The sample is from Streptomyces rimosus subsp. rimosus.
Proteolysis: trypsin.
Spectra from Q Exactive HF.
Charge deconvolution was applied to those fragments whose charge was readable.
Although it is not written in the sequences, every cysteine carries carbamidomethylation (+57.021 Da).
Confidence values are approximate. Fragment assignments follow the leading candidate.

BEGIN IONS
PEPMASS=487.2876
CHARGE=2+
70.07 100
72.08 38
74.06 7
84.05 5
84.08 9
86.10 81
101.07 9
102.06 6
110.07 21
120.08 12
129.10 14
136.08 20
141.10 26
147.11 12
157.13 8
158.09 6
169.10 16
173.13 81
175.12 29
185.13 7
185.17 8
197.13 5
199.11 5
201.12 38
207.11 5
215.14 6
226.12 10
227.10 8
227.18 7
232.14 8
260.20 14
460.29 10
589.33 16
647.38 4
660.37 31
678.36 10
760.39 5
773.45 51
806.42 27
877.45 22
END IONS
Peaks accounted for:
72.08	Imm-V
74.06	a_1
84.05	Imm-E-H2O
86.10	Imm-L/I
102.06	Imm-E
157.13	internal LA-CO
158.09	y_1-NH3
173.13	a_2
175.12	y_1
185.13	internal LA
197.13	internal LT-H2O
201.12	b_2
215.14	internal LT
460.29	y_4
589.33	y_5
660.37	y_6
773.45	y_7
Peptide: TVLAELTAR [almost certain, 99%]
PTMs: none
Formula: C42H76N12O14
Intensity explained: 53%
Protein's organism: Streptomyces rimosus